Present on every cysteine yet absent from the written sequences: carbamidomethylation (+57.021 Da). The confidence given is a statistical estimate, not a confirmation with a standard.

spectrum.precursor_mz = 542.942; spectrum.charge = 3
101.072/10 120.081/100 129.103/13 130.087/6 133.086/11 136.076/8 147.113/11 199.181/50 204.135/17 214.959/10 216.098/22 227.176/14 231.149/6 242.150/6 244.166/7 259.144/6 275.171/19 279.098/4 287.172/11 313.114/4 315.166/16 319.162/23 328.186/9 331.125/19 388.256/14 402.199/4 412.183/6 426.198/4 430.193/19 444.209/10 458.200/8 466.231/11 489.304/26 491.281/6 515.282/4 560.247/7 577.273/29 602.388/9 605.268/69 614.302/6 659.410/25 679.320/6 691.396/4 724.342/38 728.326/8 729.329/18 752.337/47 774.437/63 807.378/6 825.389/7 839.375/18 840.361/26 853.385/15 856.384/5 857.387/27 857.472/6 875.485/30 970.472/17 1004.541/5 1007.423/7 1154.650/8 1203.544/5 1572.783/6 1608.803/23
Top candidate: DREGFFTN(+0.98)GLTLGAK, probability 0.99
PTMs: deamidation on N8 | Formula: C72H111N19O24 | Calculated mass: 1625.8049 Da | Share of listed intensity explained: 52% | Backbone bonds with an ion: 10 of 14 | Source protein: Profilin-2 (PFN2, P35080) | Location: 55-69 | Organism: Homo sapiens | Neutral mass: 1625.804 Da
Identified fragments: 120.081 = imm(F), 129.103 = y1-H2O, 130.087 = y1-NH3, 147.113 = y1, 242.150 = internal-LGA, 275.171 = y3, 388.256 = y4, 458.200 = b4, 489.304 = y5, 577.273 = a5, 602.388 = y6, 605.268 = b5, 659.410 = y7, 724.342 = a6, 752.337 = b6, 774.437 = y8, 825.389 = a7, 853.385 = b7, 857.472 = y9-H2O, 875.485 = y9, 1004.541 = y10-H2O, 1007.423 = b9-H2O

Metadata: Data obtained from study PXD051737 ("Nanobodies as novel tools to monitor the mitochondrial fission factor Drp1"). Derived from Homo sapiens. Sample conditions: strain: HEK293; material: cell lysate pull-down (bound fraction); extract: nanotrap immunoprecipitation. The peptides result from digestion with trypsin. Acquisition was done on Q Exactive HF. Fragment peaks have been charge-reduced to 1+ wherever their charge could be determined.